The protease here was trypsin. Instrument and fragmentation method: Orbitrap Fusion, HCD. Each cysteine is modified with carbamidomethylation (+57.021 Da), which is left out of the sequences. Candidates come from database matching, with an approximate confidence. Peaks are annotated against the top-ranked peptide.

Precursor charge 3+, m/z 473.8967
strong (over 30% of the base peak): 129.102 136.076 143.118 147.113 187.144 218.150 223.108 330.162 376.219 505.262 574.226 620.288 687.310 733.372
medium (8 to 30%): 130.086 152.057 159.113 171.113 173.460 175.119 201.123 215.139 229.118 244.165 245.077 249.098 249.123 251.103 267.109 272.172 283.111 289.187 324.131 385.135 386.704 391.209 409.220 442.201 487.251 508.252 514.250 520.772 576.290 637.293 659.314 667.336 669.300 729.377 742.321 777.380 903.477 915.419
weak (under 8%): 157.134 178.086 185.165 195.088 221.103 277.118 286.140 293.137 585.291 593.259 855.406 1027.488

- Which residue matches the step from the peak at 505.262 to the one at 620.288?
  The peaks are 115.026 apart, matching aspartate (D) with residue mass 115.027.

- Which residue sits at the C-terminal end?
  Lysine, K.

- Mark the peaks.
  m/z 147.113: y1 +K
m/z 218.150: y2 +A
m/z 289.187: y3 +A
m/z 376.219: y4 +S
m/z 505.262: y5 +E
m/z 620.288: y6 +D
m/z 733.372: y7 +L
m/z 903.477: y9 +GI
m/z 520.772: y10++ +H
m/z 585.291: y11++ +E
m/z 251.103: b2 +SY
m/z 574.226: b5 +EHG
m/z 687.310: b6 +I
m/z 915.419: b8 +LD
m/z 637.293: b12++
m/z 129.102: y1-H2O
m/z 130.086: y1-NH3
m/z 201.123: y2-NH3
m/z 487.251: y5-H2O
m/z 576.290: y11-H2O++
m/z 669.300: b6-H2O
m/z 223.108: a2
m/z 659.314: a6
m/z 143.118: internal-GI-CO
m/z 171.113: internal-GI
m/z 195.088: internal-HG
m/z 229.118: internal-LD
m/z 245.077: internal-DE
m/z 249.098: internal-EH-H2O
m/z 267.109: internal-EH
m/z 324.131: internal-EHG
m/z 136.076: imm. Y

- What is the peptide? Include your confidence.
  SYEHGILDESAAK
How sure: very strong, 99%

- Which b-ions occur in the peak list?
  b2, b5, b6, b8 and b12.

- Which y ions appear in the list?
  y1, y2, y3, y4, y5, y6, y7, y9, y10 and y11.